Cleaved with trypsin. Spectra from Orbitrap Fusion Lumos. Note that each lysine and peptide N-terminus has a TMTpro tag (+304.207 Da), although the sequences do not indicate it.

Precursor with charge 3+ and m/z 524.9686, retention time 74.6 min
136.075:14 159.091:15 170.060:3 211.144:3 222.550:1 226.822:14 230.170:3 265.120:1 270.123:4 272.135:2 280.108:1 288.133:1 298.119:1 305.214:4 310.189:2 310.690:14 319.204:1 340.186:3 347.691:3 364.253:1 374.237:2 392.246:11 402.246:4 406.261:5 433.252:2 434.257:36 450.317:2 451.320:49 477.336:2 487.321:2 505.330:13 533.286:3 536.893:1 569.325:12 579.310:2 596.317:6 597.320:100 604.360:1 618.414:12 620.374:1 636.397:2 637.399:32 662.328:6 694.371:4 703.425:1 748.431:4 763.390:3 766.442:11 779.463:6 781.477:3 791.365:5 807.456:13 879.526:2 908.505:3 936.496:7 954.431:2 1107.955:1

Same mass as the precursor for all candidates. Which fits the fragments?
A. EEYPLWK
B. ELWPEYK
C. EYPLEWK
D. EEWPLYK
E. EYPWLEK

Option: C; peptide: EYPLEWK. Number of matched b and y ions: 5 for A, 2 for B, 10 for C, 2 for D and 5 for E.

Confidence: near certain
Labelled peaks:
136.075: imm. Y
159.091: imm. W
211.144: PL internal
305.214: cleaved tag
310.690: y_2-NH3++
319.204: y_2++
340.186: PLE internal
406.261: a_1
434.257: b_1
451.320: y_1
569.325: a_2
579.310: b_2-H2O
597.320: b_2
620.374: y_2-NH3
637.399: y_2
694.371: b_3
748.431: y_3-H2O
766.442: y_3
779.463: a_4
807.456: b_4
879.526: y_4
908.505: a_5
936.496: b_5
Likely interfering peptide: SIIYEEMLNR [z=3] - y_3 402.246, b_2 505.330, y_4 533.286, b_3 618.414, y_5 662.328, b_4 781.477, y_7 954.431